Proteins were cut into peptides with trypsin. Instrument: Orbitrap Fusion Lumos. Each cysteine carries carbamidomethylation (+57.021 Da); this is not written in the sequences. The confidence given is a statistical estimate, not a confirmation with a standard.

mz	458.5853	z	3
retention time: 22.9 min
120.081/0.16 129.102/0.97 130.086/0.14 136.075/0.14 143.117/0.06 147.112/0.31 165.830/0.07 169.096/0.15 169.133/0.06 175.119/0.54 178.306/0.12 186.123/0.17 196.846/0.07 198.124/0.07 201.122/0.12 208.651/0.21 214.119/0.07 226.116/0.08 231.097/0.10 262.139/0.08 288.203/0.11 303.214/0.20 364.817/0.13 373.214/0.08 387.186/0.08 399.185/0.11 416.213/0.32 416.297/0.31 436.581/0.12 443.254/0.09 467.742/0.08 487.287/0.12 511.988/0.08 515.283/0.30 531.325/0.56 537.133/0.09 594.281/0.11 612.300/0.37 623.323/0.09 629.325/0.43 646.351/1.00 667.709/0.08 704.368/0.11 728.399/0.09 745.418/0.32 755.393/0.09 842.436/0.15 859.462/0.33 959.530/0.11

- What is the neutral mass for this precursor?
  Evaluating 3 × (m/z − 1.00728) gives 1372.734 Da.

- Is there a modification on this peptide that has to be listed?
  No reportable modification.

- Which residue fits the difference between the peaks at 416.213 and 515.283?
  A gap of 99.070 fits valine (V), residue mass 99.068.

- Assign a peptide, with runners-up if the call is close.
  * KGTEVNVDDIKR | 0.99

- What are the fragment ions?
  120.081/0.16 [n/a] 129.102/0.97 [n/a] 130.086/0.14 [n/a] 136.075/0.14 [n/a] 143.117/0.06 [n/a] 147.112/0.31 [n/a] 165.830/0.07 [n/a] 169.096/0.15 [b2-NH3+] 169.133/0.06 [n/a] 175.119/0.54 [y1+] 178.306/0.12 [n/a] 186.123/0.17 [b2+] 196.846/0.07 [n/a] 198.124/0.07 [n/a] 201.122/0.12 [n/a] 208.651/0.21 [y3++] 214.119/0.07 [internal-VN] 226.116/0.08 [n/a] 231.097/0.10 [internal-TE] 262.139/0.08 [n/a] 288.203/0.11 [n/a] 303.214/0.20 [y2+] 364.817/0.13 [n/a] 373.214/0.08 [y6++] 387.186/0.08 [internal-GTEV] 399.185/0.11 [b4-NH3+] 416.213/0.32 [b4+] 416.297/0.31 [y3+] 436.581/0.12 [n/a] 443.254/0.09 [n/a] 467.742/0.08 [n/a] 487.287/0.12 [a5+] 511.988/0.08 [n/a] 515.283/0.30 [b5+] 531.325/0.56 [y4+] 537.133/0.09 [n/a] 594.281/0.11 [n/a] 612.300/0.37 [b6-NH3+] 623.323/0.09 [y11++] 629.325/0.43 [b6+] 646.351/1.00 [y5+] 667.709/0.08 [n/a] 704.368/0.11 [n/a] 728.399/0.09 [b7+] 745.418/0.32 [y6+] 755.393/0.09 [n/a] 842.436/0.15 [y7-NH3+] 859.462/0.33 [y7+] 959.530/0.11 [n/a]

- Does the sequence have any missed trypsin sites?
  2 (after K1 and K11).

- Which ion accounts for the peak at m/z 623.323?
  The peak at m/z 623.323 is assigned to y11++, which represents the last 11 residues (GTEVNVDDIKR), charge 2+.